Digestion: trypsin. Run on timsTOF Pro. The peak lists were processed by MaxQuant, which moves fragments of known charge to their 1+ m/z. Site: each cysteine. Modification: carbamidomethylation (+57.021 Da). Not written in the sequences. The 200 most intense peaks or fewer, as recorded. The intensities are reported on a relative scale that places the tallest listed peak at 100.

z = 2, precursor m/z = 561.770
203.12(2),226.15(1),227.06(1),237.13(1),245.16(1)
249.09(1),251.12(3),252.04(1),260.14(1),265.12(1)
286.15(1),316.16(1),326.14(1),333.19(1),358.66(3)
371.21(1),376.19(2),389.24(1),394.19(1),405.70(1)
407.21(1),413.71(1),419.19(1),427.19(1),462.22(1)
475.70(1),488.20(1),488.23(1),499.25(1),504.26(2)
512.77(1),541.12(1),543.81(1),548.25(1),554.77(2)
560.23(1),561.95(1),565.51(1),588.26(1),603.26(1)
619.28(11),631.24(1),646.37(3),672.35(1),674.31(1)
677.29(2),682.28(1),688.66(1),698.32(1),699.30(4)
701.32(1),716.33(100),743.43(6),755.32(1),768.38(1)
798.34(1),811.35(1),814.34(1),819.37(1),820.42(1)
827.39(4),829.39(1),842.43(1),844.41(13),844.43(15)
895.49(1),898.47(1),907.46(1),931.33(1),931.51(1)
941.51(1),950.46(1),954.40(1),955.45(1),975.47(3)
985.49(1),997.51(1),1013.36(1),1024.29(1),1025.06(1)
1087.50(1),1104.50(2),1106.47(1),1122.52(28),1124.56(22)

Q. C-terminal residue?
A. The residue is arginine (R).

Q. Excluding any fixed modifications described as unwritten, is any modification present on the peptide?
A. Modifications to report: none.

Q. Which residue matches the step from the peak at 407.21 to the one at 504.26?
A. The separation is 97.05, consistent with proline (P) at residue mass 97.05.

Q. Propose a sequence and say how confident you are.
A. FMKPGGENSR [99%]

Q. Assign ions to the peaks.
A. internal KP at 226.15 | a2 at 251.12 | y7^2 at 358.66 | y3 at 376.19 | b3 at 407.21 | y8-18^2 at 413.71 | y4-17 at 488.20 | y9^2 at 488.23 | b4 at 504.26 | y6 at 619.28 | y7-18 at 698.32 | y7-17 at 699.30 | y7 at 716.33 | y8-17 at 827.39 | y8 at 844.43 | y9 at 975.47 | precursor at 1122.52

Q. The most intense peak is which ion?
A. The signal at m/z 716.33 is annotated y7: the last 7 residues (PGGENSR), charge 1+.

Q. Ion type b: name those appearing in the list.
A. b3 and b4.

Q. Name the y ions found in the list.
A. y3, y6, y7, y8 and y9.